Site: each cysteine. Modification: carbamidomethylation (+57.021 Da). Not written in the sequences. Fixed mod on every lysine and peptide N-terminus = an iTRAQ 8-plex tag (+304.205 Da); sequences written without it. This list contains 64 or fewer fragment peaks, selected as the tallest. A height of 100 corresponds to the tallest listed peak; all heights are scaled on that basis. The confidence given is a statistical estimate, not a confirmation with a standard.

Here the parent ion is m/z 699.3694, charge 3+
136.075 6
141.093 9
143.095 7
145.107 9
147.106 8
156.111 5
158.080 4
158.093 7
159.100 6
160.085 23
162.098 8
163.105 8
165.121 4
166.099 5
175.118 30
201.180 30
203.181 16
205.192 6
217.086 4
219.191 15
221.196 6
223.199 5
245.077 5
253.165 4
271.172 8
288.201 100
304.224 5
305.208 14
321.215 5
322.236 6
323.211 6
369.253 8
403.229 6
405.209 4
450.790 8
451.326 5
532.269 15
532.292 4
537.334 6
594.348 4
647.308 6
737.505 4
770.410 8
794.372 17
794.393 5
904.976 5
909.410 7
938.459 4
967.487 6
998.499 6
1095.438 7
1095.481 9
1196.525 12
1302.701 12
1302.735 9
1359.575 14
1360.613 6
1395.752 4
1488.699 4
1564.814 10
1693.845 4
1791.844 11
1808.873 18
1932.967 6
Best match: KYTGEDFDEDLR
Match probability: 0.90
Precursor mass error: +8.6 ppm
Explained intensity: 51%
Bond coverage: 10 of 11
Source protein: Cytoplasmic dynein 1 heavy chain 1 (Dync1h1, Q9JHU4)
Organism: Mus musculus
Measured neutral mass: 2095.086 Da
Fragment matches: {"y2": 288.201, "y1": 175.118, "b10": 1808.873, "y6": 794.372, "y4": 532.269, "y11": 1359.575, "b6": 1302.701, "y10": 1196.525, "b10-NH3": 1791.844, "b8": 1564.814, "y2-NH3": 271.172, "b1²⁺": 369.253, "b2²⁺": 450.790, "y1-NH3": 158.093, "y7": 909.410, "y9": 1095.438, "imm(Y)": 136.075, "y3": 403.229, "y5": 647.308, "int(ED)": 245.077, "b1": 737.505, "b5²⁺": 594.348, "b9": 1693.845}

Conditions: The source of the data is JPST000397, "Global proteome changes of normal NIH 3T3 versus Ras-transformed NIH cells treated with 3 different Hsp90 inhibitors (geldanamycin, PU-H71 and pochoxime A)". The sample is from Mus musculus. Sample conditions: material: cultured fibroblast cells; time: 24 h treatment; medium: DMEM with 10% fetal bovine serum; mixed in run: normal NIH-3T3 and Ras-transformed NIH-3T3 cells treated with vehicle (DMSO), geldanamycin, PU-H71 or pochoxime A. Proteins were subjected to digestion with trypsin. Instrument used: TripleTOF 5600.